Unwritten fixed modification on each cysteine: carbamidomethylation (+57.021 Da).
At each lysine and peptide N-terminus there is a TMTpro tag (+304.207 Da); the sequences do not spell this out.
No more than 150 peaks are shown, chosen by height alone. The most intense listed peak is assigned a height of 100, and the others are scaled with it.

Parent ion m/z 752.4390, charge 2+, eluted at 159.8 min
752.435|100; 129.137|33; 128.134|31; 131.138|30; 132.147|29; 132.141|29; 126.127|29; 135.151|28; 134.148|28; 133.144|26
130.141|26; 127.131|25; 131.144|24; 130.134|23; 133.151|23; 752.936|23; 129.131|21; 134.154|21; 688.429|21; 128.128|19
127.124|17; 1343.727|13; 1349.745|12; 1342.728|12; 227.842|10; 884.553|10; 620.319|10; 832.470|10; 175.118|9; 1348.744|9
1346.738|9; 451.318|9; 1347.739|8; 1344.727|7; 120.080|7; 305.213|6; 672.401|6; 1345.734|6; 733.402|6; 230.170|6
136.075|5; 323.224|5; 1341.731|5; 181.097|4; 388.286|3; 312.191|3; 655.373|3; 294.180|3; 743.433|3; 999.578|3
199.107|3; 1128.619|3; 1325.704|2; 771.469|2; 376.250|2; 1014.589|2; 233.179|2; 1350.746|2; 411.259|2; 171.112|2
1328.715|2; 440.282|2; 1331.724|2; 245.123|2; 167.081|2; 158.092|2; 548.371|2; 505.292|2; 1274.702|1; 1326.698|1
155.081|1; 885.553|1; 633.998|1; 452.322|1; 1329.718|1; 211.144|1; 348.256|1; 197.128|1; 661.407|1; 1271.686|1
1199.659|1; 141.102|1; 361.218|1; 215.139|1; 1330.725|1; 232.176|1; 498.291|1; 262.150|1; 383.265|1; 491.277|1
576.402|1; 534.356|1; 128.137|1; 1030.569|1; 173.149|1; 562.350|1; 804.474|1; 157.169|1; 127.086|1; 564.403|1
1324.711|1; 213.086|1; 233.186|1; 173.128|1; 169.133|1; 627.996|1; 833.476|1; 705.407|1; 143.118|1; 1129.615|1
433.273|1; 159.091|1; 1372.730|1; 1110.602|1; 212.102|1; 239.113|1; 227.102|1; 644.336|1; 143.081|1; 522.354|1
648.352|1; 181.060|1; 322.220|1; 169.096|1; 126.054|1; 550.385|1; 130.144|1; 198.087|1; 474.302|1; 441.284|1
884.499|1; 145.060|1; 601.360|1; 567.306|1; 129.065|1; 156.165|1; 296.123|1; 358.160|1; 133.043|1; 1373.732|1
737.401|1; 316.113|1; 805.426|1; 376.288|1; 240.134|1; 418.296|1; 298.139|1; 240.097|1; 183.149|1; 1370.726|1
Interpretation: AEDLVPTLVSR (high, 99%)
Molecular formula: C60[13C]7H115N15[15N]2O21
Precursor error: +0.4 ppm
Explained intensity: 75%
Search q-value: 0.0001
Source protein: tRNA (uracil-5-)-methyltransferase homolog A (TRMT2A, Q8IZ69)
Location: 489-499
Species: Homo sapiens
Explained peaks: 126.127 reporter, 127.124 reporter, 127.131 reporter, 128.128 reporter, 128.134 reporter, 128.137 reporter, 129.131 reporter, 129.137 reporter, 130.134 reporter, 130.141 reporter, 130.144 reporter, 131.138 reporter, 131.144 reporter, 132.141 reporter, 132.147 reporter, 133.144 reporter, 133.151 reporter, 134.148 reporter, 134.154 reporter, 135.151 reporter, 158.092 y1-17, 175.118 y1, 245.123 y2-17, 262.150 y2, 294.180 PTL-18 internal, 305.213 whole tag, 312.191 PTL internal, 348.256 a1, 358.160 EDL internal, 361.218 y3, 376.250 b1, 411.259 LVPT internal, 474.302 y4, 498.291 PTLVS internal, 505.292 b2, 620.319 b3, 655.373 y6-17, 672.401 y6, 705.407 a4, 733.402 b4, 743.433 parent-18^2+, 752.435 parent^2+, 752.936 parent^2+ isotope, 771.469 y7, 804.474 a5, 832.470 b5, 833.476 b5 isotope, 884.553 y8, 885.553 y8 isotope, 999.578 y9, 1030.569 b7, 1110.602 y10-18, 1128.619 y10, 1129.615 y10 isotope

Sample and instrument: This one is from Homo sapiens. Conditions of this sample: method: TMTpro 18-plex, Orbitrap HCD MS2. Digestion was done with trypsin. Peptide fragmentation: HCD.